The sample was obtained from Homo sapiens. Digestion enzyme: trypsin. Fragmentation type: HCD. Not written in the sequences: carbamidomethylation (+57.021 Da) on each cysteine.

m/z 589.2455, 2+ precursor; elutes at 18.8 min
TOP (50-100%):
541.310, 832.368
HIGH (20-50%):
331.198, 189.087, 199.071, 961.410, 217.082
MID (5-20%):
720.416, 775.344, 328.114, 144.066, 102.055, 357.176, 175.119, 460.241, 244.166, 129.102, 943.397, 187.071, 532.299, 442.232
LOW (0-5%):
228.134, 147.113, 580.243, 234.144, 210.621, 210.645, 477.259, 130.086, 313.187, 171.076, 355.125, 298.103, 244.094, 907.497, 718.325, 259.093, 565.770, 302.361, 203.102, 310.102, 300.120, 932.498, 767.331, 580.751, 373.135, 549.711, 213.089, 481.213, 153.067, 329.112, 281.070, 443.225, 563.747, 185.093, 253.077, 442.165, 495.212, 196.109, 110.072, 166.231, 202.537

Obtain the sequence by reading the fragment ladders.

Converting the precursor at m/z 589.2455 (2+) to neutral mass gives 1176.476 Da.

y series, C-terminal end first, starting from the mass of water plus a proton (19.018):
y1 147.113: +128.095 = K
y2 234.144: +87.031 = S
y3 331.198: +97.054 = P
y4 460.241: +129.043 = E
y6 718.325: +258.084 = tentatively E + E
y7 775.344: +57.019 = G
y8 832.368: +57.024 = G
y9 961.410: +129.042 = E
Taking the last y ion from MH+ leaves 216.07 = a gap (could be D + T, or E + S, in either order)

The steps fix {216.07}EGG{258.084}EPSK, where a mass stands for residues that they leave open.

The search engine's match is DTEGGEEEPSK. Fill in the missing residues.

216.07 = DT (calculated 216.075)
258.084 = EE (calculated 258.085)
Its calculated mass is 1176.478 Da, and the precursor gives 1176.476.

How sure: 0.99
Peak annotations:
m/z 147.113: y1+
m/z 234.144: y2+
m/z 331.198: y3+
m/z 460.241: y4+
m/z 718.325: y6+
m/z 775.344: y7+
m/z 832.368: y8+
m/z 961.410: y9+
m/z 481.213: y9++
m/z 217.082: b2+
m/z 129.102: y1-H2O+
m/z 130.086: y1-NH3+
m/z 313.187: y3-H2O+
m/z 442.232: y4-H2O+
m/z 943.397: y9-H2O+
m/z 199.071: b2-H2O+
m/z 328.114: b3-H2O+
m/z 189.087: a2+
m/z 580.243: precursor-H2O++
m/z 185.093: int PS
m/z 187.071: int EG
m/z 244.094: int EGG
m/z 259.093: int EE
m/z 373.135: int EGGE
m/z 102.055: immonium E